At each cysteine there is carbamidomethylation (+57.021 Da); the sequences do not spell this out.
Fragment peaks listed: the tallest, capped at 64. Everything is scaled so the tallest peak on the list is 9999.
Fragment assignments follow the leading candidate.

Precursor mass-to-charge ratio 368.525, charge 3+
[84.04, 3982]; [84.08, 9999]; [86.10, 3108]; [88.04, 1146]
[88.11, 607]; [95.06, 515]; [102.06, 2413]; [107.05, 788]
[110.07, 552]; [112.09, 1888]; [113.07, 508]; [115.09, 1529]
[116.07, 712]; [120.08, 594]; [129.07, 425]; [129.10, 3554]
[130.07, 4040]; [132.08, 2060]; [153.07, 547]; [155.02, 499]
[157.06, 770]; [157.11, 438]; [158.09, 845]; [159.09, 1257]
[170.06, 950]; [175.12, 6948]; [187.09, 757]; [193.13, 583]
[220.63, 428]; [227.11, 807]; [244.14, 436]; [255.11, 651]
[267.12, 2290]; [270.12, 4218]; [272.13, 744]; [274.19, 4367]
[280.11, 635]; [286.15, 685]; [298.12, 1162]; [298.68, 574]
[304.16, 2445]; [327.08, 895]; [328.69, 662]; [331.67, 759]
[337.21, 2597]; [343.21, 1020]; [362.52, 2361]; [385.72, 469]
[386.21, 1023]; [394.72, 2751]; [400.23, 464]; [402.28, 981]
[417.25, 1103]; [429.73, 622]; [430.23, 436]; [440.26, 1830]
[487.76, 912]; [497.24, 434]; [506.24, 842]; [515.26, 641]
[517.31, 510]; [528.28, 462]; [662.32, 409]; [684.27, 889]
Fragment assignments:
  84.08 imm K-17
  175.12 y1
  274.19 y2
  84.04 imm E-18
  394.72 y6(2+)
  337.21 y5(2+)
  102.06 a1
  362.52 precursor-18(3+)
  112.09 imm R-17
  159.09 imm W
  298.12 b2-18
  88.04 imm D
  386.21 y6-17(2+)
  402.28 y3
  487.76 y7(2+)
  684.27 b5-18
  158.09 y1-17
  328.69 y5-17(2+)
  515.26 internal DRDK
  193.13 y3-17(2+)
  517.31 y4
  385.72 y6-18(2+)
  157.11 y1-18
Possible identities:
  EWDRDKVR | 99%
Modifications: none
Chemical formula: C47H74N16O15
Cleavages seen: 7 of 7
Order not shown by the fragments: none

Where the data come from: This sample is of Homo sapiens origin. The sample: material: cultured cells; fraction: HILIC fraction 12. Proteolysis: trypsin. Peptide fragmentation: HCD.